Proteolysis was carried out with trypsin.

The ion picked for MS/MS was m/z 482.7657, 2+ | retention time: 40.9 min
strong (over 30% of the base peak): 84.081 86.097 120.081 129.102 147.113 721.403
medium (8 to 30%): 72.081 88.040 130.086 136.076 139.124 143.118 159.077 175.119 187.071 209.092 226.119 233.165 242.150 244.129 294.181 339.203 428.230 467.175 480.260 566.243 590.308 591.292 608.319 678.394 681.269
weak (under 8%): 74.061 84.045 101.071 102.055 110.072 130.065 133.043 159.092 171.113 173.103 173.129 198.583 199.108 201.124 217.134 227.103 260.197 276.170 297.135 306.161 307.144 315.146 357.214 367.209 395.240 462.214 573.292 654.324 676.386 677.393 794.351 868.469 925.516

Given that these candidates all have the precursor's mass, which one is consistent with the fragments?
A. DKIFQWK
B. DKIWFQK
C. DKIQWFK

The answer is DKIQWFK, option C. The matched b and y ions number 5 for A, 5 for B and 7 for C.

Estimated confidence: secure
Identified fragments: 129.10 y1-H2O | 86.10 L/I immonium | 84.08 K-NH3 immonium | 721.40 y5 | 120.08 F immonium | 147.11 y1 | 480.26 y3 | 130.09 y1-NH3 | 294.18 y2 | 226.12 b2-H2O | 608.32 y4 | 591.29 y4-NH3 | 242.15 IQ internal | 244.13 b2 | 590.31 y4-H2O | 428.23 IQW internal | 339.20 b3-H2O | 88.04 a1 | 159.09 W immonium | 84.05 Q-NH3 immonium | 315.15 QW internal | 357.21 b3 | 227.10 b2-NH3 | 101.07 Q immonium | 654.32 b5-NH3 | 462.21 QWF internal | 276.17 y2-H2O